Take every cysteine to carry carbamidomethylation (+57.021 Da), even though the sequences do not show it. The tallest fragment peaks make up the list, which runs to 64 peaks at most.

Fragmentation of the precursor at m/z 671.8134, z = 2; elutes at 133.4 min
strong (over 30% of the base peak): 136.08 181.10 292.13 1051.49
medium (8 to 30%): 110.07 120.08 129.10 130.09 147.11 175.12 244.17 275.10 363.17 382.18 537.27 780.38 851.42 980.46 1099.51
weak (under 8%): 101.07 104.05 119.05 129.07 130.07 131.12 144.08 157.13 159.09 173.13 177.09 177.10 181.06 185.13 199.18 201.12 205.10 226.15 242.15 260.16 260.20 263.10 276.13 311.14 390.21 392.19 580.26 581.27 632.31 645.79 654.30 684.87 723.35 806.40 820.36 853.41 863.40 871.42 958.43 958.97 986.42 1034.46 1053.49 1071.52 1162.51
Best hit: YQAEAGWFSQR
Reliability: 0.99
Mods: none | Mass error: +1.5 ppm | Explained intensity: 60% | Bonds covered: 8 of 10 | Protein's organism: Homo sapiens
Peak labels:
y1 175.12
y3 390.21
y4 537.27
y5 723.35
y6 780.38
y7 851.42
y8 980.46
y9 1051.49
b2 292.13
b3 363.17
y6-NH3++ 382.18
y9-NH3 1034.46
y10-H2O++ 581.27
b2-NH3 275.10
int(AG) 129.07
Imm-Q 101.07
Imm-F 120.08
Imm-Y 136.08
Imm-W 159.09

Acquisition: This sample is of Homo sapiens origin. Experimental condition: material: peripheral blood mononuclear cell nuclear extract; treatment: none (nuclear proteome); extract: nuclear extract, FASP digest; method: label-free, SAX fractionation; fraction: SAX pH 8. The technique used to fragment the peptides was HCD.